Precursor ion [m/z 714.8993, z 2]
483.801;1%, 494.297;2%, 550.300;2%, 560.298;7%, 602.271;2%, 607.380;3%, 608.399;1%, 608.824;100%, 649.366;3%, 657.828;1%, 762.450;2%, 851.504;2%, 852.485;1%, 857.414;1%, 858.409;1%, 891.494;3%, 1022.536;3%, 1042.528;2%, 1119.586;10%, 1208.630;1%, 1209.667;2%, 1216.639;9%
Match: VLPPMEIVFLDR (very strong)
Modified residues: none
Explained intensity: 88%
Protein: D-alanine-D-alanine ligase family protein (MXAN_4097, Q1D4Z8)
Protein positions: 554-565
Taxon: Myxococcus xanthus
Peaks accounted for:
mz,ion
550.300,y4
560.298,y9++
608.824,y10++
649.366,y5
762.450,y6
891.494,y7
1022.536,y8
1119.586,y9
1216.639,y10

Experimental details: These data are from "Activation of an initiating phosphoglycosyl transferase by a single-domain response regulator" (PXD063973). The biological source of the sample is Myxococcus xanthus DK 1622. Conditions of this sample: strain: DK1622 background; material: cells. The enzyme used for digestion was trypsin. Peptides were fragmented with HCD and the spectra were recorded on Orbitrap Exploris 480.